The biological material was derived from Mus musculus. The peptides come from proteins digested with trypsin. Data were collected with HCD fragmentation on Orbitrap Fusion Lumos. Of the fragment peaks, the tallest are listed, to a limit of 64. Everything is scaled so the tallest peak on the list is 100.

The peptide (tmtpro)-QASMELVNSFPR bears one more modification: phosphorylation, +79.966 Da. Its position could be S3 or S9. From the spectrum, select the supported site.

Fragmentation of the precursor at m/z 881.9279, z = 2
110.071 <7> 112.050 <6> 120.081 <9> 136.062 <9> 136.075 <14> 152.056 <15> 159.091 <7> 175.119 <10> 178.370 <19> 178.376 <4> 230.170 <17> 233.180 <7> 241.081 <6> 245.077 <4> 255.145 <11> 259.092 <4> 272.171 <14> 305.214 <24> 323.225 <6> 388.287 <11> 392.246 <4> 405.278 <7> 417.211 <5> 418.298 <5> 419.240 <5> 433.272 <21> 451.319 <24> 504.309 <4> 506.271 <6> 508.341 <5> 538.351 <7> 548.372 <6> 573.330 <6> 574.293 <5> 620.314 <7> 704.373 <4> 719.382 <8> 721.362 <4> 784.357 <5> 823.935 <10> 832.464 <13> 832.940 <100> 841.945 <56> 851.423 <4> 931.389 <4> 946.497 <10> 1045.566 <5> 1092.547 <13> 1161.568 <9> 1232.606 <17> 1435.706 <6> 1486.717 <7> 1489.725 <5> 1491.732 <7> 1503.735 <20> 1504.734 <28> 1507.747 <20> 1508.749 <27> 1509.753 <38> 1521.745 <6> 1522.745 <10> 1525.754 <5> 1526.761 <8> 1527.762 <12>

S3 carries the modification: (tmtpro)-QAS(ph)MELVNSFPR. A fit to y6+ at 719.382, y7+ at 832.464 and y9+ at 1092.547 is obtained with S3 and not with S9.

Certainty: firm, 99%
Peak identities: 832.940 = p-H3PO4++ | 305.214 = cleaved tag | 433.272 = b1+ | 1232.606 = y11-H3PO4+ | 272.171 = y2+ | 832.464 = y7+ | 1092.547 = y9+ | 255.145 = y2-NH3+ | 175.119 = y1+ | 946.497 = b6-H3PO4+ | 120.081 = immonium F | 1161.568 = y10-H3PO4+ | 719.382 = y6+ | 405.278 = a1+ | 620.314 = y5+ | 573.330 = b3-H3PO4+ | 506.271 = y4+ | 419.240 = y3+ | 1045.566 = b7-H3PO4+ | 504.309 = b2+ | 704.373 = b4-H3PO4+ | 931.389 = b5+